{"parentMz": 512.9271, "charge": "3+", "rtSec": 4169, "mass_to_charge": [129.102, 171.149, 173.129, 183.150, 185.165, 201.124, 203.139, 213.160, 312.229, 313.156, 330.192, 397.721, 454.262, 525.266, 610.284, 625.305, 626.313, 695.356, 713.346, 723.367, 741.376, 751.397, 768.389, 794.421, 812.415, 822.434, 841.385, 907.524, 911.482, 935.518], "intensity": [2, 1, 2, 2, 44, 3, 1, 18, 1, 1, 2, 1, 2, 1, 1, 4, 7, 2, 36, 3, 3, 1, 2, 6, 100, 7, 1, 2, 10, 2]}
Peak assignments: y5 (625.305), y5^2+ (313.156), y7 (841.385), a2 (201.124)
Leading candidate: DIPLSGITDPSHER
Probability correct: 60%

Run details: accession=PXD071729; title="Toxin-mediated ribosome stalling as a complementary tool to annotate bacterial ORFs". Taxon: Mycobacterium tuberculosis H37Rv. Digested with trypsin. Instrument = Orbitrap Eclipse.